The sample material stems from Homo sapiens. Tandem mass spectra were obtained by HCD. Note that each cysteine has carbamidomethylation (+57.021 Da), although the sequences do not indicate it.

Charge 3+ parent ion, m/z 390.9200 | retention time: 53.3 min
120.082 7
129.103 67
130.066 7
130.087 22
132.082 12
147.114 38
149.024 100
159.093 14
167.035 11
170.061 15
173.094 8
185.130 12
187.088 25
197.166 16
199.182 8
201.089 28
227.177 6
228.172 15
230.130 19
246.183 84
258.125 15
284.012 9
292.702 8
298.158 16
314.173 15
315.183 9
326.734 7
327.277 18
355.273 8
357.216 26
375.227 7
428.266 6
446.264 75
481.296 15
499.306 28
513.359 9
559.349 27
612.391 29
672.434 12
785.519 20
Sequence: [Carbamyl]-LTKLLIAEVK, probable, 90%
Molecular formula: C54H99N13O15; Explained intensity: 55%; Source protein: Arf-GAP with SH3 domain, ANK repeat and PH domain-containing protein 3 (ASAP3, Q8TDY4); Protein positions: 424-433; Neutral mass: 1169.738 Da
Annotated peaks: 129.10: a1, 130.09: y1-NH3, 147.11: y1, 173.09: internal AE-CO, 185.13: internal IA, 199.18: internal LL-CO, 201.09: internal AE, 227.18: internal LL, 228.17: y2-H2O, 246.18: y2, 314.17: internal IAE, 355.27: internal KLL, 357.22: y3-H2O, 375.23: y3, 446.26: y4, 559.35: y5, 672.43: y6, 785.52: y7